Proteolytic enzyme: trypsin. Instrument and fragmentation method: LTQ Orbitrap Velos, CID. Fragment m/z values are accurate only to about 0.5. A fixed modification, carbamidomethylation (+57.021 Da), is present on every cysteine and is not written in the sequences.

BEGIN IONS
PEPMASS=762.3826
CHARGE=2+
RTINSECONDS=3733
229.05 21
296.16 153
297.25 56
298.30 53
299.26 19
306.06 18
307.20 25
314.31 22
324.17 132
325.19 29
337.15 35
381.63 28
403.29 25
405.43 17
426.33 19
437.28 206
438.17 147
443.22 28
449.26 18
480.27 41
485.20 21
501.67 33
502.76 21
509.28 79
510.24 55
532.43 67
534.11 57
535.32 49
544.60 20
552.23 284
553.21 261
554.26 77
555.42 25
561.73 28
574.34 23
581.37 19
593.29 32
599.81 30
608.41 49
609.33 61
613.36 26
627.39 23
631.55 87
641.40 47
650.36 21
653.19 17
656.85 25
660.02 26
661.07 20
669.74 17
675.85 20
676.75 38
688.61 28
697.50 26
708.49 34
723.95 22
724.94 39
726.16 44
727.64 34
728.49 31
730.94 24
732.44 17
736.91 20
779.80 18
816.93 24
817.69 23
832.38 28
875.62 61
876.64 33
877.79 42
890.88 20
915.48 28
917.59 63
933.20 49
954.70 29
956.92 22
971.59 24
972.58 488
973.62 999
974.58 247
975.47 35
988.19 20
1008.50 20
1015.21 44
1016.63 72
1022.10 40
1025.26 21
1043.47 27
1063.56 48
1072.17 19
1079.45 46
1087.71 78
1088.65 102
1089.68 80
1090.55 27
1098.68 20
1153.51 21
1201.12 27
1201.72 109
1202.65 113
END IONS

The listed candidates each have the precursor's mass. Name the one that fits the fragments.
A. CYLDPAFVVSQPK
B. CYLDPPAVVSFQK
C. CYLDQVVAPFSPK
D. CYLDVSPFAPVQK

Answer: B
b and y ions that find a matching peak: 9 for A, 13 for B, 8 for C and 7 for D.

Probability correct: 99%
Interpreted peaks: a2 = 296.16; b2 = 324.17; b3 = 437.28; y4 = 509.28; b4 = 552.23; y5 = 608.41; y8 = 875.62; y8 13C = 876.64; y9 = 972.58; y10 = 1087.71